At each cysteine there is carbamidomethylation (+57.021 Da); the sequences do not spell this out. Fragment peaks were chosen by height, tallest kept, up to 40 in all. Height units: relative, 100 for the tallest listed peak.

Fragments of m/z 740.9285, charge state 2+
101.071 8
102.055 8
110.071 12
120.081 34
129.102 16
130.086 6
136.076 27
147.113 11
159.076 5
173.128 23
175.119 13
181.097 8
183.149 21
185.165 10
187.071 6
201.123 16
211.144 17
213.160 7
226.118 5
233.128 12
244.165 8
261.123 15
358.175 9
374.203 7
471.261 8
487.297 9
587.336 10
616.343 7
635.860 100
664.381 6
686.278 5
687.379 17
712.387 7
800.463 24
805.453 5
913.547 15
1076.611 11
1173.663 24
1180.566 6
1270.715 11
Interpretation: PLPPYILAEAQLR
Conf.: 0.99
Chemical formula: C70H113N17O18
Monoisotopic mass: 1479.8449 Da
Precursor error: -1.7 ppm
Matched intensity: 65%
Organism: Homo sapiens
Neutral mass: 1479.842 Da
Order taken from the database: P1-L2, A10-L12
Ions assigned: 101.071 -> Q immonium, 102.055 -> E immonium, 136.076 -> Y immonium, 175.119 -> y1, 183.149 -> a2, 211.144 -> b2, 233.128 -> internal PY-CO, 261.123 -> internal PY, 358.175 -> internal PPY, 471.261 -> internal LPPY, 487.297 -> y4, 587.336 -> y10(2+), 616.343 -> y5, 635.860 -> y11(2+), 687.379 -> y6, 800.463 -> y7, 913.547 -> y8, 1076.611 -> y9, 1173.663 -> y10, 1270.715 -> y11

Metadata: Organism of origin: Homo sapiens. Method used for fragmentation: HCD.